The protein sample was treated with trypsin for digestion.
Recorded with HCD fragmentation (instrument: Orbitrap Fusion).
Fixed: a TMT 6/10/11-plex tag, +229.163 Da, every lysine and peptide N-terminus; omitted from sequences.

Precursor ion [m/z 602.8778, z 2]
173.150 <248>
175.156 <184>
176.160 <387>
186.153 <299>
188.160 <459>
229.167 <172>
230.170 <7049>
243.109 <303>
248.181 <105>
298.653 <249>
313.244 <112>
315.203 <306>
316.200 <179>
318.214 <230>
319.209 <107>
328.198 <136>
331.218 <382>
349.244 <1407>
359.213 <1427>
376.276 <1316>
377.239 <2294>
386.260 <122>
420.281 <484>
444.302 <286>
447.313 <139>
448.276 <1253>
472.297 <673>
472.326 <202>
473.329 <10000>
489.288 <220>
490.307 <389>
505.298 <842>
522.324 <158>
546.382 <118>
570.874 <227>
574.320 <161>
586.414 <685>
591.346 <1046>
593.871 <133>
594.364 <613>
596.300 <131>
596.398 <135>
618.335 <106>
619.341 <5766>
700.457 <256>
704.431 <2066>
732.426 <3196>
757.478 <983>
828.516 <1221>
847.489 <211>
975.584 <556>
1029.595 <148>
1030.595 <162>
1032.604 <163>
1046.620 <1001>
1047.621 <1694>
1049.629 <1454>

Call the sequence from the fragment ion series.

Precursor m/z 602.8778 at 2+ works out to 1203.741 Da neutral mass.

y ladder, starting at 19.018 for water plus a proton, read from the C-terminus:
y1 376.276: +357.258 = K(+229.16)
y2 473.329: +97.053 = P
y3 586.414: +113.085 = L/I
y4 700.457: +114.043 = N
y5 757.478: +57.021 = G
y6 828.516: +71.038 = A
Between the last y ion and the whole peptide (MH+): 376.23 = F with the terminal +229.16

Start at 1.007 (a proton) and follow the b series from the N-terminus:
b1 377.239: +376.232 = F with the terminal +229.16
b2 448.276: +71.037 = A
b3 505.298: +57.022 = G
b4 619.341: +114.043 = N
b5 732.426: +113.085 = L/I
Spacing between the final b ion and MH+ minus water: 454.31 = a gap that fits K(+229.16) + P (order open)

The spectrum is assigned to FAGNIPK, calculated mass 1203.738 Da. Telling L from I takes more than these masses.

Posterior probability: 0.99
Peak identities:
y1+: 376.28
y2+: 473.33
y3+: 586.41
y4+: 700.46
y5+: 757.48
y6+: 828.52
b1+: 377.24
b2+: 448.28
b3+: 505.30
b4+: 619.34
b5+: 732.43
a1+: 349.24
a2+: 420.28
a4+: 591.35
a5+: 704.43
precursor-H2O++: 593.87
precursor-NH3++: 594.36
int. AGN: 243.11
cleaved tag: 230.17